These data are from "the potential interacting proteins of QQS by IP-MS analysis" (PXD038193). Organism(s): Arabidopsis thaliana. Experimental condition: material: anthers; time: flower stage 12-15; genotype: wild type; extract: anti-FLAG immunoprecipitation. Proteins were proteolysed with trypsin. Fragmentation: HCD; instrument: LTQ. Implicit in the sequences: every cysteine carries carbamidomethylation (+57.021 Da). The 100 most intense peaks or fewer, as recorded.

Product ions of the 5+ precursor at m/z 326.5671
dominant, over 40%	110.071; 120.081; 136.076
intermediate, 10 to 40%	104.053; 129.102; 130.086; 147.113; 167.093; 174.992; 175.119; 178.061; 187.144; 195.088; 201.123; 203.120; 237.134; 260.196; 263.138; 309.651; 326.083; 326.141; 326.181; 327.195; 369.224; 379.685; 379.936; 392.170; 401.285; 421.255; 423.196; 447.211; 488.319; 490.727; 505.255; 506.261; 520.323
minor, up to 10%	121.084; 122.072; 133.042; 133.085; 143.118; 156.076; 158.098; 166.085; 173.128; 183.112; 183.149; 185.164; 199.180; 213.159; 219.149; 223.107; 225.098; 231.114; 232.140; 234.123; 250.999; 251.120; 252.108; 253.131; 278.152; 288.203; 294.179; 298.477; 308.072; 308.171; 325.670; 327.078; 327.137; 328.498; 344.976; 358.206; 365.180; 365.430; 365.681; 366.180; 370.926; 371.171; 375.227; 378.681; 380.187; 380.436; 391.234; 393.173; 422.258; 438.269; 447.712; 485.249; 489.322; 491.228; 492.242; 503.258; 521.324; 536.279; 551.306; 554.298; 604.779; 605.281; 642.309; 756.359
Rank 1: IGHLDLSHNHLCGR (prob. 0.99)
Monoisotopic mass: 1627.8001 Da
Error: -0.6 ppm
Intensity explained: 28%
Cleavages seen: 11 of 13
Observed mass: 1627.799 Da
Peptide ends: one end was not made by the enzyme
What each peak is:
110.071,immonium H
133.042,immonium C(cam)
143.118,a2
175.119,y1
232.140,y2
253.131,y4^2
298.477,y7^3
308.171,b3
365.180,y9^3
366.180,HLD internal
378.681,y6^2
392.170,y3
393.173,y3 13C
421.255,b4
422.258,b4 13C
423.196,GHLD internal
447.211,y7^2
447.712,y7^2 13C
485.249,b9-H2O^2
490.727,y8^2
491.228,y8^2 13C
505.255,y4
536.279,b5
604.779,y10^2
605.281,y10^2 13C
642.309,y5
756.359,y6